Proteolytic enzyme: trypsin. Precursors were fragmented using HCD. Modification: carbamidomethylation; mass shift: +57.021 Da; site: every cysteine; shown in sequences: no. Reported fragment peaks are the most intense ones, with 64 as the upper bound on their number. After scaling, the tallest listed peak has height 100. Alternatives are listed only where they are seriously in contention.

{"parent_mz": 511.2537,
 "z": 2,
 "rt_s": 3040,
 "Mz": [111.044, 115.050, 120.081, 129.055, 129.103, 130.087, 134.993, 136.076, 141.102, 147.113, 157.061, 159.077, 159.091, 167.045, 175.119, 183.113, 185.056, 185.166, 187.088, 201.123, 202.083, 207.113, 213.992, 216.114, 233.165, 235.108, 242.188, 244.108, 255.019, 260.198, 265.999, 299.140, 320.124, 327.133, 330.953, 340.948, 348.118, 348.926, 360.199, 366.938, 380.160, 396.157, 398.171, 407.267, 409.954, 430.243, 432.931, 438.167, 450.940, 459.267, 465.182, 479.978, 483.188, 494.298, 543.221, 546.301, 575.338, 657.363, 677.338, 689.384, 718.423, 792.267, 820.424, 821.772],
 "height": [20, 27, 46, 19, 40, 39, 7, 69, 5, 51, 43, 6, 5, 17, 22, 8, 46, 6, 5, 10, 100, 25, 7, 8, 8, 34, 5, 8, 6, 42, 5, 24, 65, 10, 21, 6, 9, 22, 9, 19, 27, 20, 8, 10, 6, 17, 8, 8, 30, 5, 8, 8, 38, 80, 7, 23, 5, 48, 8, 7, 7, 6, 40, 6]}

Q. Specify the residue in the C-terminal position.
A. K, lysine.

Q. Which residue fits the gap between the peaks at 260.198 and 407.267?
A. A gap of 147.069 fits phenylalanine (F), residue mass 147.068.

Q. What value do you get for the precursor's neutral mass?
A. 1020.493 Da [(m/z − 1.00728) × 2].

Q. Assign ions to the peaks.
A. y1 147.113, y2 260.198, y3 407.267, y4 494.298, y5 657.363, y6 820.424, b2 202.083, y1-H2O 129.103, y1-NH3 130.087, y2-H2O 242.188, b2-NH3 185.056, b3-NH3 348.118, internal SF-CO 207.113, internal SF 235.108, internal YY-CO 299.140, internal YY 327.133, internal YSF-H2O 380.160, internal YSF 398.171, imm. F 120.081, imm. Y 136.076

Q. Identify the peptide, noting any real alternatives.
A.
#1 SNYYSFIK, probability 0.99

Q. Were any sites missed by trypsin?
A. No missed sites.